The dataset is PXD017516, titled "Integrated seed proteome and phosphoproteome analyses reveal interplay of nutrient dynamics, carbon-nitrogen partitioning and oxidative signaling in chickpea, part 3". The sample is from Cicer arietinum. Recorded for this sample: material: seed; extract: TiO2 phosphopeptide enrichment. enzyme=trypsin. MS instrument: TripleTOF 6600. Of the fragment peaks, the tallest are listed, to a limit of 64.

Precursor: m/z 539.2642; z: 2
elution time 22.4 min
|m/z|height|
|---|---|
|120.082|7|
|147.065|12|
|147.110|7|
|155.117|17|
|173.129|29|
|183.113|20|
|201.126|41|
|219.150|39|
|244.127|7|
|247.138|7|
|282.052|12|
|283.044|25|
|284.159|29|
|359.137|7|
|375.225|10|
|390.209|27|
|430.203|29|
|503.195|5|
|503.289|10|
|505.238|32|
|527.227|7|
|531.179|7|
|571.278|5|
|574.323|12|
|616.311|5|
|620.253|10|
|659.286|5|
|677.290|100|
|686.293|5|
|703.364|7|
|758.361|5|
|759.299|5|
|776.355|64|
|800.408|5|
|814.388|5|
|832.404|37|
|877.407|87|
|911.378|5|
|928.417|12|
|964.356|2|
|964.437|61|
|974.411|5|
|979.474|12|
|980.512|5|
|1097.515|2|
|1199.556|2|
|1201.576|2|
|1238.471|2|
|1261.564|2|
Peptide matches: {"LSTVGDDGWK": "high, 99%"}
Chemical formula: C47H72N12O17 | Precursor error: +0.0 ppm | Backbone bonds with an ion: 7 of 9 | Observed mass: 1076.514 Da
Peak identities: 147.110 -> y1; 173.129 -> a2; 183.113 -> b2-H2O; 201.126 -> b2; 284.159 -> b3-H2O; 359.137 -> DGW internal; 390.209 -> y3; 430.203 -> y8-H2O++; 505.238 -> y4; 659.286 -> y6-H2O; 677.290 -> y6; 758.361 -> y7-H2O; 776.355 -> y7; 877.407 -> y8; 964.437 -> y9